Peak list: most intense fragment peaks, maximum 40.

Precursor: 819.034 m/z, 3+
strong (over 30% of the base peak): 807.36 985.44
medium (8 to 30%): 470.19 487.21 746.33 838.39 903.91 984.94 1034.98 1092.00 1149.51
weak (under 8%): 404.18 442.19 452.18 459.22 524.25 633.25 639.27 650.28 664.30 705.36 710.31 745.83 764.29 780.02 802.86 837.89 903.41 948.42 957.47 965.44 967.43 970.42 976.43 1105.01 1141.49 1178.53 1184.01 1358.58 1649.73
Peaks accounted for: y4 = 524.25; y5 = 639.27; y6 = 710.31; y7 = 807.36; y7^2+ = 404.18; y8 = 970.42; y11^2+ = 664.30; y12^2+ = 745.83; y13^2+ = 837.89; y14^2+ = 903.41; y15^2+ = 984.94; b5 = 487.21; b6 = 650.28; b8 = 965.44; y15-17^2+ = 976.43; b5-17 = 470.19; b6-17 = 633.25; b7-17 = 764.29; b8-17 = 948.42; a5 = 459.22; y12^2+ isotope = 746.33
Hits:
- TGDNVYMK[Propionyl]YNDKYPADYADR [0.90]
Modified residues: propionylation on K8
Formula: C108H155N27O37S
Matched intensity: 41%
Cleavages seen: 10 of 19
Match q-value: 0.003
From protein: Uncharacterized protein (NVIE_016740, A0A060HS03)
Measured neutral mass: 2454.080 Da

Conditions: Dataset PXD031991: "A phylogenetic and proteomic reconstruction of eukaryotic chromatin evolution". Sample details: organism: Acanthamoeba castellanii; extract: acid-extracted histones. Peptides were generated by digestion with trypsin. Setup: Orbitrap Fusion Lumos, CID.